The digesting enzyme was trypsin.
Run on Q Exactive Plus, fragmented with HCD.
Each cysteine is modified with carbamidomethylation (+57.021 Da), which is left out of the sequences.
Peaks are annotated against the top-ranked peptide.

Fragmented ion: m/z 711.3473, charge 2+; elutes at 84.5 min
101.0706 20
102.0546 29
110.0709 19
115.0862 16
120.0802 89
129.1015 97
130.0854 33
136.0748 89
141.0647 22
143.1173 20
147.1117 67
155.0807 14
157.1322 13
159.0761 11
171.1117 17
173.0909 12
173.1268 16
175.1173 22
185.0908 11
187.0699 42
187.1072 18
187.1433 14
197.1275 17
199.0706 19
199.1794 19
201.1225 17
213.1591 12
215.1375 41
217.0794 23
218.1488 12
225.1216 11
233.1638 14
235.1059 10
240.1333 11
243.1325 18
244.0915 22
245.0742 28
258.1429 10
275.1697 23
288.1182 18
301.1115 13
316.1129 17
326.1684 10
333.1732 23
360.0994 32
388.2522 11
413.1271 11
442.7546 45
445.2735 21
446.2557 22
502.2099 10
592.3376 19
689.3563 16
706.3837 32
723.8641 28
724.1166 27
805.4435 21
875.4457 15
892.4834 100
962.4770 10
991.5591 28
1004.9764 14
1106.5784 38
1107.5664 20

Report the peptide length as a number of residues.
Number of residues: 14.

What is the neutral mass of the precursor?
1420.680 Da. Working: subtract the proton mass 1.00728 from the m/z, then multiply by 2.

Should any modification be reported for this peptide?
Yes. On the peptide: deamidation on N2.

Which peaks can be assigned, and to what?
102.0546 is immonium E, 120.0802 is immonium F, 129.1015 is y1-H2O, 130.0854 is y1-NH3, 143.1173 is internal-GL-CO, 147.1117 is y1, 159.0761 is a2, 171.1117 is internal-GL, 187.0699 is b2, 187.1072 is internal-VS, 201.1225 is y2-NH3, 217.0794 is internal-N[Deamidated]E-CO, 218.1488 is y2, 245.0742 is internal-N[Deamidated]E, 258.1429 is y3-NH3, 275.1697 is y3, 288.1182 is a3, 316.1129 is b3, 360.0994 is internal-N[Deamidated]ED, 388.2522 is y4, 413.1271 is b4-H2O, 445.2735 is y5, 592.3376 is y6, 689.3563 is y7-NH3, 706.3837 is y7, 805.4435 is y8, 892.4834 is y9, 991.5591 is y10, 1106.5784 is y11

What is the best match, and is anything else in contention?
AN[Deamidated]EDVSVNFGLGAK
Confidence: firm, 98%